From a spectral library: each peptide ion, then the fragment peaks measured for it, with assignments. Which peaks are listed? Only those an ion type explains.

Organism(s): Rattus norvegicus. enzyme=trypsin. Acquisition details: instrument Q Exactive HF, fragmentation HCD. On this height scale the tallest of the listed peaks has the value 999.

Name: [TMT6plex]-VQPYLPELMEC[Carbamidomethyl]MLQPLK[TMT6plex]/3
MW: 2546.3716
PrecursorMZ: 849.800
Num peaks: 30
104.0535 69 imm M
133.0432 46 imm C(cam)
217.1372 29 internal LM-28
227.1031 116 internal PE
230.1709 48 intact tag
245.1327 33 internal LM
261.0908 41 internal ME
290.0799 31 internal EC[Carbamidomethyl]
292.0791 47 internal C[Carbamidomethyl]M
293.7105 25 y3^2
340.1873 121 internal LPE
376.2761 218 y1
405.1624 25 internal C[Carbamidomethyl]ML
421.1225 53 internal MEC[Carbamidomethyl]
457.2982 92 b2
489.3611 76 y2
586.4149 999 y3
600.2702 84 internal PELME
696.4614 51 y4-18
697.4482 142 y4-17
714.4741 131 y4
717.4150 98 b4
802.5054 41 a5
827.5573 82 y5
830.4994 612 b5
1056.5964 193 b7
1118.6292 25 y7
1169.6797 167 b8
1300.7161 53 b9
1429.7620 59 b10
Assignment confidence: high, 99%

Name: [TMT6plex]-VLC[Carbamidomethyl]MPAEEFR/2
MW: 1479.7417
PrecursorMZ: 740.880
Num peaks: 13
102.0556 109 imm E
120.0811 261 imm F
175.1194 391 y1
230.1707 999 intact tag
301.2445 206 a1
322.1885 382 y2
329.2388 323 b1
442.3234 131 b2
451.2354 109 y3
602.3569 158 b3
733.3950 227 b4
1152.5195 228 y9
1159.5724 140 b8
Assignment confidence: high, 99%